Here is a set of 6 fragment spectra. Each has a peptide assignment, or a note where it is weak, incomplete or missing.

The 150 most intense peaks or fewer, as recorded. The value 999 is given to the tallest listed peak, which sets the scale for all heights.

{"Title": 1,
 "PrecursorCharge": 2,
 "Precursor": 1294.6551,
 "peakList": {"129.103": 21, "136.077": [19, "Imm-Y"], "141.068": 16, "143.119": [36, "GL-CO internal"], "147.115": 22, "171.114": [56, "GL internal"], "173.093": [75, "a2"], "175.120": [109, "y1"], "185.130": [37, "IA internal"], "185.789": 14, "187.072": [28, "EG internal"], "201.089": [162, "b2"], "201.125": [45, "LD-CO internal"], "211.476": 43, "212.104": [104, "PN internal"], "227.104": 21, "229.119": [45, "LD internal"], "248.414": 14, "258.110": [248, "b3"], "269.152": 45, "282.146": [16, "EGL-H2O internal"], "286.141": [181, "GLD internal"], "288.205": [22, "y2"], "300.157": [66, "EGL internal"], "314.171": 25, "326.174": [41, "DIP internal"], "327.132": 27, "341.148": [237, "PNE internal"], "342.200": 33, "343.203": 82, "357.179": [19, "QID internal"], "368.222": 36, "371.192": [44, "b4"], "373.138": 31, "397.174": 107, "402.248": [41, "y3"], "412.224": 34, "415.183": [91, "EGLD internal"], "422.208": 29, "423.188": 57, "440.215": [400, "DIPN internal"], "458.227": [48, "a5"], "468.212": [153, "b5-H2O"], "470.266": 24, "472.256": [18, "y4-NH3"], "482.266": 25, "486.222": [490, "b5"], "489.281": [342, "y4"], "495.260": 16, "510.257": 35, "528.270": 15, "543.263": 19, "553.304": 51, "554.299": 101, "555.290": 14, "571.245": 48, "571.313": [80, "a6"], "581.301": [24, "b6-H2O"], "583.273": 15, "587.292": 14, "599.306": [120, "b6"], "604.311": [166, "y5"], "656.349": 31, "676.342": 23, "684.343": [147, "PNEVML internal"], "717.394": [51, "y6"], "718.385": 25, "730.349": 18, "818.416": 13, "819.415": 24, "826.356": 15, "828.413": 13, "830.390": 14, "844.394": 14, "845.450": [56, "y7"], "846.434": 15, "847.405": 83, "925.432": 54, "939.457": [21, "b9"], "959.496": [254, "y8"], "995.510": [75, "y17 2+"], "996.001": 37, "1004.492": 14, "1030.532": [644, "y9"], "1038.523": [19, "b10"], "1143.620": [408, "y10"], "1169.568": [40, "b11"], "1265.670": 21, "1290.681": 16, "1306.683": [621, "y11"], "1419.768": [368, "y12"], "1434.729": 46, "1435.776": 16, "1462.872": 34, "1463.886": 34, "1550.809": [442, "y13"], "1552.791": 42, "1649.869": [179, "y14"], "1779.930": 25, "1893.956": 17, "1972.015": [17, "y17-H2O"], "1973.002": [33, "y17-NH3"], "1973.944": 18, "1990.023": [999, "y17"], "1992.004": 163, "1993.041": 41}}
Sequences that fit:
#1 AEGLDIPNEVMLYIANQIDSNIR, high, 99%
Precursor error: +0.2 ppm

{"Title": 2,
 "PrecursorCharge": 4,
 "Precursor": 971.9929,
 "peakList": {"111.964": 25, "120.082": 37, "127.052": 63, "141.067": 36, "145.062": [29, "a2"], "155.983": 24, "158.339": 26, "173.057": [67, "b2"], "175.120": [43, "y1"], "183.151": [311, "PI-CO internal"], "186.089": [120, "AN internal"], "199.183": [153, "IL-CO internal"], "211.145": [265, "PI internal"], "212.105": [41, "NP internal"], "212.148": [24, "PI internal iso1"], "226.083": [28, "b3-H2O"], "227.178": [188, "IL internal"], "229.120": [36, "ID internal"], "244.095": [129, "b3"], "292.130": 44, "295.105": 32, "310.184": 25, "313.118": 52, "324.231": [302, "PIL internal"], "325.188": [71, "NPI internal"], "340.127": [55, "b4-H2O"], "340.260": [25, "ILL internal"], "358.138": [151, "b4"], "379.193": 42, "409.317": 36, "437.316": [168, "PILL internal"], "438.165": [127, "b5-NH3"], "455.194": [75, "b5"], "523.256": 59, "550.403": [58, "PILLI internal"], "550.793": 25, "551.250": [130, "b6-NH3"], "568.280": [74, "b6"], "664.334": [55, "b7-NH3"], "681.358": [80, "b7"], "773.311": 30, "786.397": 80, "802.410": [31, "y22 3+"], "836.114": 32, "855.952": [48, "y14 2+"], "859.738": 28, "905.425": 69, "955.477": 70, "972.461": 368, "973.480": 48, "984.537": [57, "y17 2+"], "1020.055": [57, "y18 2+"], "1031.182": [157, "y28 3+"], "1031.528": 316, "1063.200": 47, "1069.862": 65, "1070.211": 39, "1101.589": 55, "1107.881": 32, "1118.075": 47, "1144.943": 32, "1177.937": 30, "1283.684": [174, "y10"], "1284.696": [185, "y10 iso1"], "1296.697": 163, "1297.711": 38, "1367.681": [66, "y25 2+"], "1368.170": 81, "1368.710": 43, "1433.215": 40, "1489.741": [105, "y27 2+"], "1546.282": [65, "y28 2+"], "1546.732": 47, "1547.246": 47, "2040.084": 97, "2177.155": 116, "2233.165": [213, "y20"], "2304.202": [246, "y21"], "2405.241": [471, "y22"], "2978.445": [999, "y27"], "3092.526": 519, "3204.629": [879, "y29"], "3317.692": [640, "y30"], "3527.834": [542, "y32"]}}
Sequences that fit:
#1 GDANPILLIDEDDVTAGHAASVGRVDPIQLYYLMSR, fairly high, 90%
Precursor error: +0.3 ppm

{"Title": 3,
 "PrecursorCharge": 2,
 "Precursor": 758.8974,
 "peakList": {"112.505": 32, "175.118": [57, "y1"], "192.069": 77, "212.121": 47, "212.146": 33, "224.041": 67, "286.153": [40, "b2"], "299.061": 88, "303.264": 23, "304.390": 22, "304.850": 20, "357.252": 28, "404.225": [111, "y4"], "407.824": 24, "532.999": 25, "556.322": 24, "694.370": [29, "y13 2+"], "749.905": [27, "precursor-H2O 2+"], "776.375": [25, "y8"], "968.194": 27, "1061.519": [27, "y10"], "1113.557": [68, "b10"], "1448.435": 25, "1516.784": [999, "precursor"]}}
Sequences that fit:
#1 ERGIWVVGTDASAR, fairly high, 90%
Precursor error: +0.6 ppm

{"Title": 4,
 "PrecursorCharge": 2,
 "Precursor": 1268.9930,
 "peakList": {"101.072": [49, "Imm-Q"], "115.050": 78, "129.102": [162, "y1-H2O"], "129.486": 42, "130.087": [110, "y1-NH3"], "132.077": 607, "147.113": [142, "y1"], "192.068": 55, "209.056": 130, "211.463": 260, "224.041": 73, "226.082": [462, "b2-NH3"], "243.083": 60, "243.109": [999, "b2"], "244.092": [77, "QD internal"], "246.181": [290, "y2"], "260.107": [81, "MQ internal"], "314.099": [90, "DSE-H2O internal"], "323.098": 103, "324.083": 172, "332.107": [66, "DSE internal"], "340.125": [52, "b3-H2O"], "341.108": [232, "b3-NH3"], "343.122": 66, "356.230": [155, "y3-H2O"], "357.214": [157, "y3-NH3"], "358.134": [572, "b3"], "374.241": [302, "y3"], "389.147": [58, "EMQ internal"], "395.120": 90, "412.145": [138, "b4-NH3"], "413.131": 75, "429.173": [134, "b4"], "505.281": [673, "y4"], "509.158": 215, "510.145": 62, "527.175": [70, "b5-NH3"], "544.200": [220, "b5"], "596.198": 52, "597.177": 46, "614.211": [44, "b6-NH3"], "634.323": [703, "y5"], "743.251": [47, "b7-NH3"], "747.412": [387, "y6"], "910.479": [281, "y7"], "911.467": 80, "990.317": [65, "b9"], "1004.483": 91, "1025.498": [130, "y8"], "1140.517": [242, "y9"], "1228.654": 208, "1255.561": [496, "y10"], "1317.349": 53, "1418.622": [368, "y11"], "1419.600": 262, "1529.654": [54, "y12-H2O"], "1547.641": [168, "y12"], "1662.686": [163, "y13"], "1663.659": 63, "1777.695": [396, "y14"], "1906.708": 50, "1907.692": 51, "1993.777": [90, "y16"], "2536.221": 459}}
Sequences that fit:
#1 NQDADSEDDEYDDDYIEMQVK, high, 99%
Precursor error: +0.3 ppm

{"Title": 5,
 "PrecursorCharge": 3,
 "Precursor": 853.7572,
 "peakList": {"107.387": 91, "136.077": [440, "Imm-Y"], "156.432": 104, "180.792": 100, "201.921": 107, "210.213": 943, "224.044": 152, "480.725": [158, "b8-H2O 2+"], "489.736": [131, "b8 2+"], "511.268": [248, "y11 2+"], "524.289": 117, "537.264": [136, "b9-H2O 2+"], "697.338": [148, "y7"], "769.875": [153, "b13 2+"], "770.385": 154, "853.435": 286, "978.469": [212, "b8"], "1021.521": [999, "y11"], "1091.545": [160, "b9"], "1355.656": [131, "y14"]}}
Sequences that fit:
#1 RLEDAYETLLGNYPAGVSSTSTSK, low, 60%
#2 something unlisted, low, 40%

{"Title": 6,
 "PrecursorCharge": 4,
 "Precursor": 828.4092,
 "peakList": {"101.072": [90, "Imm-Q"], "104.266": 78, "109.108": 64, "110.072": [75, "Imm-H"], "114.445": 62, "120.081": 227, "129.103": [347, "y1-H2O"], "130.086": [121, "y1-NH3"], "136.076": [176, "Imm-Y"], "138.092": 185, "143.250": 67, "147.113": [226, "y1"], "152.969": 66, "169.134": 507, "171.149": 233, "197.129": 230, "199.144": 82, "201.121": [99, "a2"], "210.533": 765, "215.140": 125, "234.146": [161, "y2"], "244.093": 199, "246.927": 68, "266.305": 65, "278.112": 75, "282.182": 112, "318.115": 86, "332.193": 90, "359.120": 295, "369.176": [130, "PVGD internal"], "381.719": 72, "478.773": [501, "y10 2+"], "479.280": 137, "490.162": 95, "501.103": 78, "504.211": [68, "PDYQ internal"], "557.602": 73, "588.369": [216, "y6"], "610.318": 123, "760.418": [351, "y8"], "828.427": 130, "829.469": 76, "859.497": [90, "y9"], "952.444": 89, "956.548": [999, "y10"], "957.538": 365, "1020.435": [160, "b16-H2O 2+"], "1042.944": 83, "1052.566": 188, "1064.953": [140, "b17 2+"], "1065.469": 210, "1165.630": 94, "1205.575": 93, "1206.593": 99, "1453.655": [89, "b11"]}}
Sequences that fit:
#1 IDEYNHWLMNHPDYQTAIIPVGDGLAISK, fairly high, 90%
Precursor error: -1.6 ppm

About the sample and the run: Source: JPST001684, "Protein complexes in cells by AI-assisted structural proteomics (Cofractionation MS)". Taxon: Bacillus subtilis subsp. subtilis str. 168. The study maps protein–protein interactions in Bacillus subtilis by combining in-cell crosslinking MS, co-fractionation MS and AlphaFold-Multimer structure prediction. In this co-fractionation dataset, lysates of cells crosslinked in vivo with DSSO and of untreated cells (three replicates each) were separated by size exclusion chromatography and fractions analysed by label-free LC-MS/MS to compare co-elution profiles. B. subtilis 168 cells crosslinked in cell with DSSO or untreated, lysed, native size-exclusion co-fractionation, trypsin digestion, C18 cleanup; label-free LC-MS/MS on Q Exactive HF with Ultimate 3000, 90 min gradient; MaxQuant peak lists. Proteins were cut into peptides with trypsin.